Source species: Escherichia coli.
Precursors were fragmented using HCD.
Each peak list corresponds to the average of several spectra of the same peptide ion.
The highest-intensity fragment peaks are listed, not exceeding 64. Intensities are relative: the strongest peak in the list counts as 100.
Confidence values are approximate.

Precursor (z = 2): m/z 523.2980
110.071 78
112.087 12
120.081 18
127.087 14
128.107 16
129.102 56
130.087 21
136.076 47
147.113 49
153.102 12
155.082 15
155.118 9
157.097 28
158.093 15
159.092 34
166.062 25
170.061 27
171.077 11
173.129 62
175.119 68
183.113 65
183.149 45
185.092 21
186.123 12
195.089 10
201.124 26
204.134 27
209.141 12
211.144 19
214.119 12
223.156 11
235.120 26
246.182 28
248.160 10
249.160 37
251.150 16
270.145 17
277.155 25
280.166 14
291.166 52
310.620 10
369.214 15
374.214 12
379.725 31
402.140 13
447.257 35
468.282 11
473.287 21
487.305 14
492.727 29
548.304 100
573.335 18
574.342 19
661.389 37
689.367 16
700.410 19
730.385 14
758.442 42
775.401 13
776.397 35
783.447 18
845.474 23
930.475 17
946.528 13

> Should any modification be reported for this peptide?
No, nothing to report.

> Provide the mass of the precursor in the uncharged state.
The m/z less the proton mass (1.00728), all multiplied by 2, is 1044.581 Da.

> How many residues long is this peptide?
11 amino acid residues.

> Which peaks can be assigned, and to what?
147.113 = y1 +K, 204.134 = y2 +G, 291.166 = y3 +S, 447.257 = y5 +GV, 548.304 = y6 +T, 661.389 = y7 +I, 758.442 = y8 +P, 379.725 = y8++, 845.474 = y9 +S, 946.528 = y10 +T, 201.124 = b2 +VT, 129.102 = y1-H2O, 130.087 = y1-NH3, 186.123 = y2-H2O, 183.113 = b2-H2O, 270.145 = b3-H2O, 173.129 = a2, 369.214 = internal PITG, 468.282 = internal PITGV

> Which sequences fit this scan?
VTSPITGVSGK
Estimated confidence: 0.99

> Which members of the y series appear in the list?
y1, y2, y3, y5, y6, y7, y8, y9 and y10.

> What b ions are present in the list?
b2.

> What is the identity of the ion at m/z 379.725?
The ion y8++ gives the peak at m/z 379.725; it corresponds to the last 8 residues (PITGVSGK), charge 2+.

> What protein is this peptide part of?
Multidrug resistance protein MdtE (mdtE, P37636), residues 172 to 182.